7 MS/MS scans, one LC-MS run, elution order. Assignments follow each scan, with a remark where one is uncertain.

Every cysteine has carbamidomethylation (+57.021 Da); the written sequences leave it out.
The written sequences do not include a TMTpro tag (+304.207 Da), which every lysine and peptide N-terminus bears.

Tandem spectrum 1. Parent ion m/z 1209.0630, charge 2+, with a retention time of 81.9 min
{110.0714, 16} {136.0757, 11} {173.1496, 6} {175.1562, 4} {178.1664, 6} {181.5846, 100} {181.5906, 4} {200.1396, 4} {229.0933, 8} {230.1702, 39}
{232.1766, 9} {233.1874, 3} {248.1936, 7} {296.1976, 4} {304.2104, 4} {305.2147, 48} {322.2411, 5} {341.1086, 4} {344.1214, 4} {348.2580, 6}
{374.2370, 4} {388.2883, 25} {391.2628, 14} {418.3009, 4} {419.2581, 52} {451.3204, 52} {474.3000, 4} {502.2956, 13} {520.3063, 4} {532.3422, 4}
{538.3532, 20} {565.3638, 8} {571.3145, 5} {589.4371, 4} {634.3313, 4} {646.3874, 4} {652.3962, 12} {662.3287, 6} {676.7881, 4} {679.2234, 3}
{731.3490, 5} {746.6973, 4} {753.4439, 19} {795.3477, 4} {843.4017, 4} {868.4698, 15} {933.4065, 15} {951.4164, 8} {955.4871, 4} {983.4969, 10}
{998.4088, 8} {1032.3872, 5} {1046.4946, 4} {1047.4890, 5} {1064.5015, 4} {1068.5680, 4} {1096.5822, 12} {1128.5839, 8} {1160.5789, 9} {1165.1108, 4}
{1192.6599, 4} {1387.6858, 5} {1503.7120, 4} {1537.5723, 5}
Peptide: NM[Oxidation]CSS[Phospho]DIILDDTNSK
Probability: 0.60
Runners-up: NM[Oxidation]CS[Phospho]SDIILDDTNSK, probability 0.35
Same sequence; the site is what is uncertain.
Species: Plasmodium falciparum
Peak assignments (top candidate): b1 (419.2581), y1 (451.3204), intact tag (305.2147), y2 (538.3532), y4 (753.4439), y5 (868.4698), a1 (391.2628), b2-CH4SO (502.2956), y3 (652.3962), y7 (1096.5822), y6 (983.4969), b3-CH4SO (662.3287), b4-H2O (795.3477)

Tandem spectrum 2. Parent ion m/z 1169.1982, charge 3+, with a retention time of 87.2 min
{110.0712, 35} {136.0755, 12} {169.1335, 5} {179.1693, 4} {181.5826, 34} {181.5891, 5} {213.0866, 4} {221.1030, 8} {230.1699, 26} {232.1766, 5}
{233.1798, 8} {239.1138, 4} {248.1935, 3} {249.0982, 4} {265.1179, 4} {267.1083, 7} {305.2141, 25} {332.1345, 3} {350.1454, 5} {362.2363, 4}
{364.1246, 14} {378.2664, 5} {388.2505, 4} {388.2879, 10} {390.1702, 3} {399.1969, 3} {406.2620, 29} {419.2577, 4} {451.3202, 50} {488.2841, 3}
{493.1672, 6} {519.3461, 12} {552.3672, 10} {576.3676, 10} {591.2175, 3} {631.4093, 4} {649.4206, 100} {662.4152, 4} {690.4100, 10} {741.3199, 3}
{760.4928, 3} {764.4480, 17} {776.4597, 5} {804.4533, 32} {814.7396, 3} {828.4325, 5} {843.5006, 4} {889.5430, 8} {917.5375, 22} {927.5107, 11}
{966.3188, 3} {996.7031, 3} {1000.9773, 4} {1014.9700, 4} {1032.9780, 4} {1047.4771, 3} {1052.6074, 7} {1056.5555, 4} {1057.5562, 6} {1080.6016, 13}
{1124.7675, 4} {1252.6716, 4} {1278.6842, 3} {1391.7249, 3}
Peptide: TLGNNLYM[Oxidation]NNES[Phospho]GDEHM[Oxidation]LEYDPTK
Probability: 0.95
Runners-up: none
Elemental formula: C133[13C]14H228N33[15N]4O55PS2 | Bonds covered: 13 of 23 | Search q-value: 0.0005 | Species: Plasmodium falciparum | Order not fixed by the main ion series: M8-L18
Peak assignments: y3 (649.4206), y1 (451.3202), imm H (110.0712), b5 (804.4533), b1 (406.2620), intact tag (305.2141), b6 (917.5375), y4 (764.4480), b7 (1080.6016), b2 (519.3461), imm Y (136.0755), y5 (927.5107), b4 (690.4100), y2 (552.3672), b3 (576.3676), a6 (889.5430), a7 (1052.6074), internal EH (267.1083), y6 isotope (1057.5562), a1 (378.2664), a5 (776.4597), y6 (1056.5555), internal EH-H2O (249.0982), a4 (662.4152), y8-CH4SO (1252.6716), y3-H2O (631.4093), internal DP (213.0866), internal EH-CO (239.1138), internal LGNN (399.1969), b10-CH4SO (1391.7249), internal M[Oxidation]LE (390.1702)

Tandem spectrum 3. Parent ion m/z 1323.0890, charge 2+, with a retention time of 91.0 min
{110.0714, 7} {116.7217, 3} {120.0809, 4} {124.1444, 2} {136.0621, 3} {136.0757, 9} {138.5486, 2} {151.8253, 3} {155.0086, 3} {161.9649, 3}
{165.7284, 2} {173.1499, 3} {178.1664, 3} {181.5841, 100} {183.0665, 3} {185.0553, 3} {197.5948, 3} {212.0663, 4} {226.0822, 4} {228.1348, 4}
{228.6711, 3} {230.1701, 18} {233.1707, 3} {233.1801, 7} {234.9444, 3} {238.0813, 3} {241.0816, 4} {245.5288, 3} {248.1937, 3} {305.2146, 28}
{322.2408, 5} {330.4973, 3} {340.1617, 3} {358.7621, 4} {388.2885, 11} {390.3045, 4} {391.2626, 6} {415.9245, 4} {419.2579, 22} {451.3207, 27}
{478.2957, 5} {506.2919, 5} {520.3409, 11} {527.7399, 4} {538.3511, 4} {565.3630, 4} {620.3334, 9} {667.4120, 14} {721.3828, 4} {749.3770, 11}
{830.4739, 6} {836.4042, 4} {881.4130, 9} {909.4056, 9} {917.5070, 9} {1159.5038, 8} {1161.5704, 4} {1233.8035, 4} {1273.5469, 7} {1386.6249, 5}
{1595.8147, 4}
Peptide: NSNECYSGGIEDSYFS[Phospho]K
Probability: 0.98
Runners-up: none
Elemental formula: C98[13C]14H168N23[15N]4O42PS | Bonds covered: 9 of 16 | Species: Plasmodium falciparum | Order not fixed by the main ion series: Y6-S7, E11-S16
Peak assignments: intact tag (305.2146), y1 (451.3207), b1 (419.2579), y3-H3PO4 (667.4120), b4 (749.3770), y2-H3PO4 (520.3409), y5-H3PO4 (917.5070), a5 (881.4130), b5 (909.4056), b3 (620.3334), imm Y (136.0757), b7 (1159.5038), b9 (1273.5469), a1 (391.2626), y4-H3PO4 (830.4739), b10 (1386.6249), b2 (506.2919), a2 (478.2957), y7-H3PO4 (1161.5704), internal GGI (228.1348), a4 (721.3828), imm F (120.0809)

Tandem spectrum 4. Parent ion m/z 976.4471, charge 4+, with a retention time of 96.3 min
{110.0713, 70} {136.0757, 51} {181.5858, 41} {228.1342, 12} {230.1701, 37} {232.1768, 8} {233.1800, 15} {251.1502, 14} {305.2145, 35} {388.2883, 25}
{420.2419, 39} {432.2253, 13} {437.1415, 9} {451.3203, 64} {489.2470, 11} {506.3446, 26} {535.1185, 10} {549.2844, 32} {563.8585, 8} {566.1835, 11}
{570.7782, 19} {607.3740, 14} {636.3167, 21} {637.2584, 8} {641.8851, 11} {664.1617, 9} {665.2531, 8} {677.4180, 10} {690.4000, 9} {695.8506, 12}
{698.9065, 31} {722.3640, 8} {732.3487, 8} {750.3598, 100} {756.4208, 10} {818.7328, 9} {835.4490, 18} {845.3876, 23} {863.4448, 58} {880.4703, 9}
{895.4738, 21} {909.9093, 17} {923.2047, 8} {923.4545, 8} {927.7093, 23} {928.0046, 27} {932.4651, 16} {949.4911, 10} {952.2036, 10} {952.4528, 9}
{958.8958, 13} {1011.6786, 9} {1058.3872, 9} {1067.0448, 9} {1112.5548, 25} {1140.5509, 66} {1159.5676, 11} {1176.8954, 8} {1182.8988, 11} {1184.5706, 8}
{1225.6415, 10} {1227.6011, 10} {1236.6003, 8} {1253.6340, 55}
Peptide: DESNLNYLHS[Phospho]DDEVFMDNS[Phospho]SDQKK
Probability: 0.80
Runners-up: DESNLNYLHS[Phospho]DDEVFMDNSS[Phospho]DQKK, probability 0.15
Same sequence; the site is what is uncertain.
Species: Plasmodium falciparum
Peak assignments (top candidate): b4 (750.3598), imm H (110.0713), b7 (1140.5509), y1 (451.3203), b5 (863.4448), b8 (1253.6340), imm Y (136.0757), b1 (420.2419), intact tag (305.2145), b2 (549.2844), y7-H3PO4++ (698.9065), y3++ (506.3446), a7 (1112.5548), b12-H3PO4++ (845.3876), b3 (636.3167), y10-H3PO4++ (895.4738), a5 (835.4490), b13-H3PO4++ (909.9093), y5++ (607.3740), internal LH (251.1502), b13++ (958.8958), internal NL (228.1342), b9++ (695.8506), y6-H3PO4++ (641.8851), a8 (1225.6415), y8-H3PO4++ (756.4208), internal HS[Phospho]DD (535.1185), y13-H3PO4++ (1067.0448), y3 (1011.6786), y4++ (563.8585), a4 (722.3640), b8-NH3 (1236.6003), b4-H2O (732.3487)

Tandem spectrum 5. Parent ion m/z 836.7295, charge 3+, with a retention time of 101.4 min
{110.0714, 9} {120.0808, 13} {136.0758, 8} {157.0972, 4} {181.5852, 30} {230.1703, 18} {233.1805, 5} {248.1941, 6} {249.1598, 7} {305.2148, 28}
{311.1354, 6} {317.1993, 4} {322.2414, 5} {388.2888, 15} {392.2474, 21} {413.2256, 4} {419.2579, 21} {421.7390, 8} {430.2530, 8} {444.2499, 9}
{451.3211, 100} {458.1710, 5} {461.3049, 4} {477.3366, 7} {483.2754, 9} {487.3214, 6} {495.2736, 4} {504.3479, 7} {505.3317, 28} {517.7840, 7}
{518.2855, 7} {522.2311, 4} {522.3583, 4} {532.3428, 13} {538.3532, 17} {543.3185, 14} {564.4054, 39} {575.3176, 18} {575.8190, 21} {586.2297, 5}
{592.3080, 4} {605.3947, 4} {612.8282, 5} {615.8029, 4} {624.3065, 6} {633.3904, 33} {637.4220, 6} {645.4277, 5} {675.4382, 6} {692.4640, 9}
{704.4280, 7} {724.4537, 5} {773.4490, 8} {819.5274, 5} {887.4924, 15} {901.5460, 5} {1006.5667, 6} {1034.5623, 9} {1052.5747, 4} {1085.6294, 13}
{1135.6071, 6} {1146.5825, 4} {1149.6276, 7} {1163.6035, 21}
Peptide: SIQAS[Phospho]NFEPSGS[Phospho]M[Oxidation]QLK
Probability: 0.70
Runners-up: SIQAS[Phospho]NFEPS[Phospho]GSM[Oxidation]QLK, probability 0.25
Same sequence; the site is what is uncertain.
Species: Plasmodium falciparum
Peak assignments (top candidate): y1 (451.3211), y2 (564.4054), b3 (633.3904), b2 (505.3317), intact tag (305.2148), b8-H3PO4 (1163.6035), y8-H3PO4++ isotope (575.8190), b1 (392.2474), y8-H3PO4++ (575.3176), b6-H3PO4 (887.4924), imm F (120.0808), b7-H3PO4 (1034.5623), y3 (692.4640), y6-H3PO4++ (483.2754), b5-H3PO4 (773.4490), b4 (704.4280), a2 (477.3366), y8-H3PO4 (1149.6276), y8++ (624.3065), y3-NH3 (675.4382), b2-H2O (487.3214), y8-CH4SO++ (592.3080), a3 (605.3947), y7-H3PO4 (1052.5747)

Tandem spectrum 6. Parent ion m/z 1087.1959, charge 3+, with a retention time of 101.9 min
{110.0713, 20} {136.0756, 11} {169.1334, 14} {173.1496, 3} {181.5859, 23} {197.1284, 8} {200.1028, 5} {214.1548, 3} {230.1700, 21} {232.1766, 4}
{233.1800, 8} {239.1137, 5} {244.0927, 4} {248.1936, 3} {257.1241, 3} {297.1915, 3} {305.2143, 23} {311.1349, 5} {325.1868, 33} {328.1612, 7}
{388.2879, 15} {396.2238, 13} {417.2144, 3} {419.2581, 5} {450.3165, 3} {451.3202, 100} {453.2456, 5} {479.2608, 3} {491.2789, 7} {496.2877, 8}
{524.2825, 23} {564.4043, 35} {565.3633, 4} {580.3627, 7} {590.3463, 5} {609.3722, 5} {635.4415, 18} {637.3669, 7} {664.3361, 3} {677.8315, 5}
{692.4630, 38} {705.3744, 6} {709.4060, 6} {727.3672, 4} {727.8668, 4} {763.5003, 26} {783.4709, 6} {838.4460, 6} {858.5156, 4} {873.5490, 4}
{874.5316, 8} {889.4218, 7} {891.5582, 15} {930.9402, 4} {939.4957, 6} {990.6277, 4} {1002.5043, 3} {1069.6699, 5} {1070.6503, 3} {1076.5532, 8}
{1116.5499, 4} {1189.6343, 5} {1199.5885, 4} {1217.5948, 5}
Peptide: GEVDS[Phospho]DINTHVYNEIIHTEEEK
Probability: 0.98
Runners-up: none
Elemental formula: C125[13C]14H218N31[15N]4O52P | Bonds covered: 10 of 21 | Species: Plasmodium falciparum | Order not fixed by the main ion series: G1-E2, S5-I15
Peak assignments: y1 (451.3202), intact tag (305.2143), imm H (110.0713), imm Y (136.0756), y6 (1076.5532), b2 (491.2789), b6-H3PO4 (889.4218), y2 (580.3627), y3 (709.4060), y4 (838.4460), y5 (939.4957), b4 (705.3744), y7 (1189.6343), b3 (590.3463), b10-H3PO4++ (677.8315), b9-H3PO4 (1217.5948), b11-H3PO4++ isotope (727.8668), b11-H3PO4++ (727.3672), b8-H3PO4 (1116.5499), b7-H3PO4 (1002.5043)

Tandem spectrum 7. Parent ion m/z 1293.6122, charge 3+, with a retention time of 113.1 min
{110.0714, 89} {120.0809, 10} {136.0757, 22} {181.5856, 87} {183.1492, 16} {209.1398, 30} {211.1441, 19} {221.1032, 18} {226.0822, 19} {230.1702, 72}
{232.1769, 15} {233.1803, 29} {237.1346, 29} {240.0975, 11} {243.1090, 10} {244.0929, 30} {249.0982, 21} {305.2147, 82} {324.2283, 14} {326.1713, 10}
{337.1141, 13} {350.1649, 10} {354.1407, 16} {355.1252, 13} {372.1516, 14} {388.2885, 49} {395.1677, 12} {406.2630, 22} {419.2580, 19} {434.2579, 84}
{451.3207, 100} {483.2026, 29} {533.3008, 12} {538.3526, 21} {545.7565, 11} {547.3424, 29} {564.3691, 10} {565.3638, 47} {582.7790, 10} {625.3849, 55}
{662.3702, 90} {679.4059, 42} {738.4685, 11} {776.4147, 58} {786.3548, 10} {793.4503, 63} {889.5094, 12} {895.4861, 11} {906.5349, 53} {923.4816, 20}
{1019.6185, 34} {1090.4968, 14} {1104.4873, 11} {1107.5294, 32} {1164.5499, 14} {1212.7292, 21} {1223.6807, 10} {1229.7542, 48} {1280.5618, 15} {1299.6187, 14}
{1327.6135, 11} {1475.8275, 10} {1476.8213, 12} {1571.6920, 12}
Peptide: ELDNFS[Phospho]DGYNEQNEQHVMDPILLNNNK
Probability: 0.98
Runners-up: none
Elemental formula: C151[13C]14H255N40[15N]4O59PS | Bonds covered: 13 of 26 | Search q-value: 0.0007 | Species: Plasmodium falciparum | Order not fixed by the main ion series: S6-V17, M18-D19, P20-I21
Peak assignments: y1 (451.3207), b3 (662.3702), imm H (110.0714), b1 (434.2579), intact tag (305.2147), y4 (793.4503), b4 (776.4147), y5 (906.5349), y8 (1229.7542), y2 (565.3638), y3 (679.4059), y6 (1019.6185), b7-H3PO4 (1107.5294), internal NE (244.0929), internal HV-CO (209.1398), internal HV (237.1346), b2 (547.3424), internal HVMD (483.2026), a1 (406.2630), imm Y (136.0757), y8-NH3 (1212.7292), b5 (923.4816), internal PI (211.1441), internal NE-H2O (226.0822), internal NEQ-H2O (354.1407), internal PI-CO (183.1492), internal NEQ (372.1516), b8-H3PO4 (1164.5499), internal PIL (324.2283), y10 isotope (1476.8213), internal EQH (395.1677), y5-NH3 (889.5094), b9-H3PO4 (1327.6135), a5 (895.4861), imm F (120.0809), internal QN (243.1090), y10 (1475.8275), internal DPI (326.1713)

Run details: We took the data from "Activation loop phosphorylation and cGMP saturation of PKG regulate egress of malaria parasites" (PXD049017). Taxonomy: Plasmodium falciparum 3D7. Conditions of this sample: strain: 3D7; material: schizonts; treatment: compound 2 for 2 h then washout for 15 min; extract: phosphopeptides (SMOAC TiO2 and Fe-NTA), high pH reversed-phase fraction; tmt mix: PKG-GFP control, pkg T695A and pkg T695E lines (rapamycin treated), 3 biological x 2 technical replicates; fraction: 4. Proteins were proteolysed with trypsin. Data were collected with HCD fragmentation on Orbitrap Eclipse.